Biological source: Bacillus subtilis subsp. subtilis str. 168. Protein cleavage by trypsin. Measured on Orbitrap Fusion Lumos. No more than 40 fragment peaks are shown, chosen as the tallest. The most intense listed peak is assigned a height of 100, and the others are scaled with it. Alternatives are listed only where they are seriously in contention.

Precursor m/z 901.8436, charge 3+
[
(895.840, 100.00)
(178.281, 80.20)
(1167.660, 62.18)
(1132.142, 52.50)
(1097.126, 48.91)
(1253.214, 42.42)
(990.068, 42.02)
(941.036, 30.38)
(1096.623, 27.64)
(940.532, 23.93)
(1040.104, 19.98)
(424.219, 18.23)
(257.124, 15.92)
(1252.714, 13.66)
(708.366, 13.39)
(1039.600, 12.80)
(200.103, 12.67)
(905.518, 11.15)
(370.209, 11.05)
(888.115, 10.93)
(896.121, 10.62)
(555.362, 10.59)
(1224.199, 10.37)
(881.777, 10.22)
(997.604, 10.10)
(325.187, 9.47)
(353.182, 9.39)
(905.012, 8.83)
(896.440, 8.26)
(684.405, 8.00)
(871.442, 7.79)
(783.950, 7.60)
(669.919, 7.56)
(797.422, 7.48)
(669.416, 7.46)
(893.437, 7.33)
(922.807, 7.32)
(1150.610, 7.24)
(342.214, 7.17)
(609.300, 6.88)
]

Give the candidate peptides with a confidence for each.
1. QAGIAANVVAEINDRAILSLEAPVLR (prob. 99%)

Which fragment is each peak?
b2 200.103, b3 257.124, a4 342.214, b4-17 353.182, b4 370.209, b5-17 424.219, y5 555.362, b7-17 609.300, y12(2+) 669.416, y12(2+) isotope 669.919, y6 684.405, b8-17 708.366, y14(2+) 783.950, b16(2+) 797.422, precursor-18(3+) 895.840, y16(2+) 905.012, y16(2+) isotope 905.518, y17(2+) 940.532, y17(2+) isotope 941.036, y18(2+) 990.068, y9 997.604, y19(2+) 1039.600, y19(2+) isotope 1040.104, y20(2+) 1096.623, y20(2+) isotope 1097.126, y21(2+) 1132.142, b23-17(2+) 1150.610, y22(2+) 1167.660, y23(2+) 1224.199, y24(2+) 1252.714

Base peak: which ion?
Identity of m/z 895.840: precursor-18(3+) - the whole peptide after loss of water.

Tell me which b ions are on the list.
b2, b3, b4 and b16.

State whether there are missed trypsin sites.
The enzyme failed to cut after R15, giving a count of 1.

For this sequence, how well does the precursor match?
Calc. m/z 901.8432, error +0.4 ppm.